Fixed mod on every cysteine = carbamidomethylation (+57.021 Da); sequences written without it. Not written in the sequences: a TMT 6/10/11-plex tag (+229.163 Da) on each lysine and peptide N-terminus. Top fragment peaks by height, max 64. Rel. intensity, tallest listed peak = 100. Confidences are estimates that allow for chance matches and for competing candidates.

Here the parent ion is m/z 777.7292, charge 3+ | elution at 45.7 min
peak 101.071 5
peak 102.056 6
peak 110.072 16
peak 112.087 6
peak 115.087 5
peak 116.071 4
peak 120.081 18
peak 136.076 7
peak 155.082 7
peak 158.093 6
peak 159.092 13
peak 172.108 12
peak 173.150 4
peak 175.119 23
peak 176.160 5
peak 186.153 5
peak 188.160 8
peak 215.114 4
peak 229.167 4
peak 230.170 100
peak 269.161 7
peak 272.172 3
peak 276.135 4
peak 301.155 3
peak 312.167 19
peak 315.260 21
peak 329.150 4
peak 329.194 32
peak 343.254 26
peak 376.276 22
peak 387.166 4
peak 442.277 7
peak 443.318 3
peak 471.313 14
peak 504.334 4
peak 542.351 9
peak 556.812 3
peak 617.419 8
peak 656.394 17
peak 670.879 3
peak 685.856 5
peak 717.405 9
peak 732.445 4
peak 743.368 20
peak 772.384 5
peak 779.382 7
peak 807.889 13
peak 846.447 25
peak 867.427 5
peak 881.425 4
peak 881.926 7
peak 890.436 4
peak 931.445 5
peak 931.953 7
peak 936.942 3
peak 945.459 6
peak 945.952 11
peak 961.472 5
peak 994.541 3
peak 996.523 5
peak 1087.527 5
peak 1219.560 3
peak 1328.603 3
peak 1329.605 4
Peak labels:
ion	m/z
y1	175.119
y3	329.194
y4	442.277
y6	717.405
y7	846.447
y8	961.472
y10	1219.560
b1	343.254
b2	471.313
b3	542.351
b4	656.394
b7++	556.812
b9++	685.856
b10++	743.368
b11++	807.889
b12++	881.425
b13++	945.459
y1-NH3	158.093
y2-NH3	215.114
y3-NH3	312.167
b13-NH3++	936.942
a1	315.260
a2	443.318
PG internal	155.082
FQ internal	276.135
immonium Q	101.071
immonium E	102.056
immonium R-NH3	112.087
immonium F	120.081
immonium W	159.092
whole tag	230.170
b12++ M+1	881.926
Peptide call: LQANWNREEDEFQIPGR
Probability correct: 99%
Elemental formula: C99[13C]4H156N29[15N]O32 | Theoretical neutral mass: 2330.1606 Da | Error: +2.2 ppm | Explained intensity: 69% | Backbone bonds with an ion: 12 of 16 | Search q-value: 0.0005 | Protein match: Spartin (Spart, Q8R1X6) | Residues: 335-351 | Measured neutral mass: 2330.166 Da | Order not fixed by the main ion series: W5-R7, P15-G16

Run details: The material is from Mus musculus. Recorded for this sample: strain: C57BL/6 background; material: tibialis anterior muscle; health: mixed: healthy and Duchenne muscular dystrophy models; multiplexed genotypes: wild type, mdx, mdx52 (3 mice each); fraction: IEF fraction 49. Enzymatic digestion was performed using trypsin. Mass spectrometer Q Exactive, fragmentation HCD.